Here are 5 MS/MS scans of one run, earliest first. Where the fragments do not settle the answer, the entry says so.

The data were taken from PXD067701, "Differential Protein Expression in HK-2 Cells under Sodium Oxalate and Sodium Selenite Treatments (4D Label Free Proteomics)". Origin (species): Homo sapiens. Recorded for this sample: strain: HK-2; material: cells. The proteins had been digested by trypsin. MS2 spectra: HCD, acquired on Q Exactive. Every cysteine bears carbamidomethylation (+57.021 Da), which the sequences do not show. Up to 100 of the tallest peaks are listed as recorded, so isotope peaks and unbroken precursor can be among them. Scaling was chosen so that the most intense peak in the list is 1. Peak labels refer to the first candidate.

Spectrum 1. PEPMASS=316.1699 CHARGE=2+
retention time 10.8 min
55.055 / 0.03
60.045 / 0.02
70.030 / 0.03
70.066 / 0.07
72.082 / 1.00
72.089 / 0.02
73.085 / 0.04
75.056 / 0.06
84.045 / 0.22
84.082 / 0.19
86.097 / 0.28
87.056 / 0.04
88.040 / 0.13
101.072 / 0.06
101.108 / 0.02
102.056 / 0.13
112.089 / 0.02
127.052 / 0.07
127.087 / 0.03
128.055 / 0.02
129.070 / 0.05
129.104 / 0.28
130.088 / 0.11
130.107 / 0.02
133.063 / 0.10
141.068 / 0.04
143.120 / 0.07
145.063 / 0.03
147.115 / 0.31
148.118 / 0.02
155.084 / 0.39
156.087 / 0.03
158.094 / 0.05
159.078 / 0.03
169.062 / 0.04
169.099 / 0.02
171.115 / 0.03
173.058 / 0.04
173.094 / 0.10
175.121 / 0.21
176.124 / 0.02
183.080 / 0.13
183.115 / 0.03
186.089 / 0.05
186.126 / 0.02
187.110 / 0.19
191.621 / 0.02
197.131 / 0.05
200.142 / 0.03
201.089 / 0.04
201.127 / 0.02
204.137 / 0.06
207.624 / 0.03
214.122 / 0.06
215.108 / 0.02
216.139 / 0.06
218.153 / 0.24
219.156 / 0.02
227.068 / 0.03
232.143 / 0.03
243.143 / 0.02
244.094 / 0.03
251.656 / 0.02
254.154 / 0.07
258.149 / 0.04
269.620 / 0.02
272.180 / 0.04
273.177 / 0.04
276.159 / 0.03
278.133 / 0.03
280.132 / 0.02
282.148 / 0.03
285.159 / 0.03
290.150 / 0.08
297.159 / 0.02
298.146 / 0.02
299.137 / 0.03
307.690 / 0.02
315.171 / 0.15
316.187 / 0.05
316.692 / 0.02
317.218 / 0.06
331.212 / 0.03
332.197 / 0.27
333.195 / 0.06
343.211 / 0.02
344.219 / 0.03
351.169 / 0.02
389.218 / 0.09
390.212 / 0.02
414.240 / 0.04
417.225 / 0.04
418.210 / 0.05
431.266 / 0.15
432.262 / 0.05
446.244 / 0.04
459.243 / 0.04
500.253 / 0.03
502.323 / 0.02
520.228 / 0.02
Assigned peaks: none made
Leading candidate: none found
Neutral mass: 630.325 Da

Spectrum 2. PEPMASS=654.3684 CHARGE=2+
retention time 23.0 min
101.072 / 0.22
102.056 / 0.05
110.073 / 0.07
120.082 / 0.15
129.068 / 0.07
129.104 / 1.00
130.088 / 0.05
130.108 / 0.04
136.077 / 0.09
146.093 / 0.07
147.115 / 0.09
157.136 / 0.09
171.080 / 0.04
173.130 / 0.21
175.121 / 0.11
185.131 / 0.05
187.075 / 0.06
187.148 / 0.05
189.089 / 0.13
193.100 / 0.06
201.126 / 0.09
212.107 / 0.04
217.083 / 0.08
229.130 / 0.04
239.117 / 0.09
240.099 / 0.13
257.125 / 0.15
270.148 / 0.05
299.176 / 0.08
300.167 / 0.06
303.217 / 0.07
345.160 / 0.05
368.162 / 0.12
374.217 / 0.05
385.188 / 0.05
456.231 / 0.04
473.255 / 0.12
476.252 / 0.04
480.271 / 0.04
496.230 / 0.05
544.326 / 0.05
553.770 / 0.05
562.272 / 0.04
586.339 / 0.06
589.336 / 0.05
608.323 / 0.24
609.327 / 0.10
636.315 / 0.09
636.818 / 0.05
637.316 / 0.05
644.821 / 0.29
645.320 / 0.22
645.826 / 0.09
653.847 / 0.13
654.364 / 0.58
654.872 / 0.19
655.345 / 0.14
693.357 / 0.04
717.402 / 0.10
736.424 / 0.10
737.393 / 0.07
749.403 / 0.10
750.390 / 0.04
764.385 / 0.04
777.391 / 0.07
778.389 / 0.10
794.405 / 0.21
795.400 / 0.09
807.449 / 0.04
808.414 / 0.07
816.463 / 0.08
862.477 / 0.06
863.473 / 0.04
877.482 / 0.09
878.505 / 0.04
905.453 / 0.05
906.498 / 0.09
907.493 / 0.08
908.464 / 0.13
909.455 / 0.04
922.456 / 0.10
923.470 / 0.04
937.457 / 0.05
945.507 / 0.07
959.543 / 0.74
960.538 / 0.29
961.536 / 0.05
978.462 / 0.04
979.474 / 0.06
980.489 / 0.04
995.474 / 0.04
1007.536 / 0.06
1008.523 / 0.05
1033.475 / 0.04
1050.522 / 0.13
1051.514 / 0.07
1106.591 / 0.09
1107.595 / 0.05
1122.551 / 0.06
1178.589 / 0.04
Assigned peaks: none made
Leading candidate: unassigned
Neutral mass: 1306.722 Da

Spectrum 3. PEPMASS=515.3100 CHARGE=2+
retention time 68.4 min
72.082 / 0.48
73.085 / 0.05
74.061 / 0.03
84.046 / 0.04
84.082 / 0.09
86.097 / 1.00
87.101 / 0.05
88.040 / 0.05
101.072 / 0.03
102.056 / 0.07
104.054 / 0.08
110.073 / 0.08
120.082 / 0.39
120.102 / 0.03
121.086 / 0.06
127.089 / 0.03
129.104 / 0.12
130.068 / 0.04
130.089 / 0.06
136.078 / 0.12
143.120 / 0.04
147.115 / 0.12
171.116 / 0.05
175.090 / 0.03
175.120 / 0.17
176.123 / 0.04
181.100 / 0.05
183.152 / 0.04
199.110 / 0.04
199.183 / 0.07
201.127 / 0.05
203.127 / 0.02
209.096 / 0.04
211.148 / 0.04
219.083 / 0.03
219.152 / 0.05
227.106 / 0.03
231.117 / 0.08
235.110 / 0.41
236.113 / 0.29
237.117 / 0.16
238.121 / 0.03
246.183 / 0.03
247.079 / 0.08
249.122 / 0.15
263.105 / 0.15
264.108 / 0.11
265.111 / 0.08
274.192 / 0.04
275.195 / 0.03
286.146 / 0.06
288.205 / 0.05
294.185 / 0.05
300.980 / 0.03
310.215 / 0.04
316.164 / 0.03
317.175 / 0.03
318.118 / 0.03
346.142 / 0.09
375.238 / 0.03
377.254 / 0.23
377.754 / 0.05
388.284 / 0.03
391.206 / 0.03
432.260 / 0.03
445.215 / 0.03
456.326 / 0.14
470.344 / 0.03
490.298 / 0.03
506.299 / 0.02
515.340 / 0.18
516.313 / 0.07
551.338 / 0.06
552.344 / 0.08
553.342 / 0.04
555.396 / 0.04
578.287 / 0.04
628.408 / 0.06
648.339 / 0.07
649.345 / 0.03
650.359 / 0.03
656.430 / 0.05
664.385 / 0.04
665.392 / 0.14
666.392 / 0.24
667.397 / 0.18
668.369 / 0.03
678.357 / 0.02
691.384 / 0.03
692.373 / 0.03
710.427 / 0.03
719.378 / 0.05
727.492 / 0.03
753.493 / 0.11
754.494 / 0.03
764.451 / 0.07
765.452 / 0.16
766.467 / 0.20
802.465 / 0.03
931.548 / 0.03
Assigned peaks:
147.115 → y1
246.183 → y2
456.326 → y4
555.396 → y5
753.493 → y7
377.254 → y7 2+
129.104 → y1-H2O
130.089 → y1-NH3
102.056 → a1
506.299 → precursor-H2O 2+
310.215 → VPL internal
72.082 → immonium V
74.061 → immonium T
84.046 → immonium E-H2O
84.082 → immonium K-NH3
86.097 → immonium L/I
120.082 → immonium F
73.085 → immonium V iso1
87.101 → immonium L/I iso1
121.086 → immonium F iso1
377.754 → y7 2+ iso1
754.494 → y7 iso1
Leading candidate: EFPTVPLVK 75%
Neutral mass: 1028.605 Da

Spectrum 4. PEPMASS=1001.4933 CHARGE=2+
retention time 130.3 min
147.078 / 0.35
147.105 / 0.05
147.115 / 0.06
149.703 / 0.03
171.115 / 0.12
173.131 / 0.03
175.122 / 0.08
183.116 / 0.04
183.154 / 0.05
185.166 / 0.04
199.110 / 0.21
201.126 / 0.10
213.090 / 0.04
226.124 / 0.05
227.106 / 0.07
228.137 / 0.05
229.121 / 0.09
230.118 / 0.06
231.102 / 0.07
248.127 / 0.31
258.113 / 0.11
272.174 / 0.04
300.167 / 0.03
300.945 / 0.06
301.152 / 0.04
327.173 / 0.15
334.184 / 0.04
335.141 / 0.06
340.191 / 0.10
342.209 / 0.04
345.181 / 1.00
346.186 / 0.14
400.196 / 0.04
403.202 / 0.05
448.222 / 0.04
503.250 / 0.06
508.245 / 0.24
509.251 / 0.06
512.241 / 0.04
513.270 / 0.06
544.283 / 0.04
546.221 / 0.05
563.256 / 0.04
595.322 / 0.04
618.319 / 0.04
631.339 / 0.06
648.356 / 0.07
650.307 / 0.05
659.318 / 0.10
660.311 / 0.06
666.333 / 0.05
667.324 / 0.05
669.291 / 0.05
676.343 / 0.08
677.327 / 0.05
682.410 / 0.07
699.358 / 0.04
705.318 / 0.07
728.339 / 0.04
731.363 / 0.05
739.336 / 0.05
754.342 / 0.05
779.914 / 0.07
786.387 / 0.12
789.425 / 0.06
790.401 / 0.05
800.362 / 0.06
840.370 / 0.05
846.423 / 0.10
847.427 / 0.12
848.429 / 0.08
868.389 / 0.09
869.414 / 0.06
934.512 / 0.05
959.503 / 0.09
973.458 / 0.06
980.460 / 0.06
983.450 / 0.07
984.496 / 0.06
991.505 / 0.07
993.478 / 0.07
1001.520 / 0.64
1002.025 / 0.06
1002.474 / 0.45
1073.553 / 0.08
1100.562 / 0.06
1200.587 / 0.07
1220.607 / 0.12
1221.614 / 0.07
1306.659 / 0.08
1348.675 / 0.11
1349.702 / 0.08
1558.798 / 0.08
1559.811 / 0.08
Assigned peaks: none made
Leading candidate: none found
Neutral mass: 2000.972 Da

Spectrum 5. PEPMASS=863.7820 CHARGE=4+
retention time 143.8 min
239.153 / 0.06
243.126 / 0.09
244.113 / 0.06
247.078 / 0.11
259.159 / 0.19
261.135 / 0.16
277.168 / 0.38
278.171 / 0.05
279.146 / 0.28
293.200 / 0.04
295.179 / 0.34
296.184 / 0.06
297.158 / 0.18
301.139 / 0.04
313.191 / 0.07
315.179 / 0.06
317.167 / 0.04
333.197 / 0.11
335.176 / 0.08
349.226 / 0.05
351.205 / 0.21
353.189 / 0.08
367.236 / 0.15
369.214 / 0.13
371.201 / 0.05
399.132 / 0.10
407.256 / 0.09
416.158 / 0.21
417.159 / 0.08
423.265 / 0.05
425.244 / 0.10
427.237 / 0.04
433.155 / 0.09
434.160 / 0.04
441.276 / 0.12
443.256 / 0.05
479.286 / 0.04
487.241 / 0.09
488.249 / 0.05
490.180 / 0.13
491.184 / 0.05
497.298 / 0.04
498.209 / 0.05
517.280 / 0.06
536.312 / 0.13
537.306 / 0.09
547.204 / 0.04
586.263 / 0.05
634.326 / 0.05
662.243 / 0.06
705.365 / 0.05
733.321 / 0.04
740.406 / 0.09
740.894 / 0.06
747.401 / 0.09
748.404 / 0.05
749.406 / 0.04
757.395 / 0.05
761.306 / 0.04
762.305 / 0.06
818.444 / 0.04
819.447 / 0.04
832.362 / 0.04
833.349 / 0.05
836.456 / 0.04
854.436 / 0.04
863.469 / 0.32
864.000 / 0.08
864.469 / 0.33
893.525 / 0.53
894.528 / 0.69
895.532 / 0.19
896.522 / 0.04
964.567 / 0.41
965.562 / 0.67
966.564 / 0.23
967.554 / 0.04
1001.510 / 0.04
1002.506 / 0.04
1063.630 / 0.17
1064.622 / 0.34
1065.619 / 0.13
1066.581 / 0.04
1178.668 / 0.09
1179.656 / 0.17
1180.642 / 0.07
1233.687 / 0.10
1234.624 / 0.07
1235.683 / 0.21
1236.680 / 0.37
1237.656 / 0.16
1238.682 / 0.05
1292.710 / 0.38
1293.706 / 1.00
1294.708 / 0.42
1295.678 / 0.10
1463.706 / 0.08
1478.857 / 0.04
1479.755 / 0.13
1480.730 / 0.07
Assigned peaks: none made
Leading candidate: no peptide assigned
Neutral mass: 3451.099 Da